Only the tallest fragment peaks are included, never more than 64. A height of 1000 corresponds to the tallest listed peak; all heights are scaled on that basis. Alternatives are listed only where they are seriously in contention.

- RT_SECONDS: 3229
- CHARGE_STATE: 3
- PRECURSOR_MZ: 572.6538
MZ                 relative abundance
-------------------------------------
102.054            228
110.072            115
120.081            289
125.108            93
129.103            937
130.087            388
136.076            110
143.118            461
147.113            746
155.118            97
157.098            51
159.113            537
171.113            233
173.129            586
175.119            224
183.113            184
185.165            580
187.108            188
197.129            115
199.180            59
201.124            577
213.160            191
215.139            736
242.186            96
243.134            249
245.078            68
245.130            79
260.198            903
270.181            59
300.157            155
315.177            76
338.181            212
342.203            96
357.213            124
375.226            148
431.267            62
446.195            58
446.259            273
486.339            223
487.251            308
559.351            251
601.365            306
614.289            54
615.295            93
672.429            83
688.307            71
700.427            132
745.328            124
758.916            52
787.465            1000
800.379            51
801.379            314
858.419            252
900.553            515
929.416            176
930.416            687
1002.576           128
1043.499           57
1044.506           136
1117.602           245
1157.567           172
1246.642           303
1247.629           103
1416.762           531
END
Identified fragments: 102.054 is immonium E | 129.103 is y1-H2O | 130.087 is y1-NH3 | 147.113 is y1 | 173.129 is a2 | 183.113 is b2-H2O | 201.124 is b2 | 242.186 is y2-H2O | 260.198 is y2 | 270.181 is VGL internal | 300.157 is GLE internal | 342.203 is DII internal | 357.213 is b4 | 375.226 is y3 | 446.259 is y4 | 559.351 is y5 | 672.429 is y6 | 787.465 is y7 | 1002.576 is y9 | 1044.506 is b10 | 1117.602 is y10 | 1246.642 is y11 | 1416.762 is y13
Proposed sequence: LSVGLEDSKDIIADLK
Conf.: very high
Chemical formula: C75H130N18O27 | Calculated mass: 1714.9353 Da | Precursor mass error: +2.5 ppm | Share of listed intensity explained: 49% | Bonds covered: 13 of 15 | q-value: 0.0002 | Protein: L-methionine gamma-lyase (megL, S5ZP67)

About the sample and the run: Recorded for this sample: organism: Treponema pedis; material: cell pellet. The peptides come from proteins digested with trypsin. Tandem mass spectra were obtained on Q Exactive.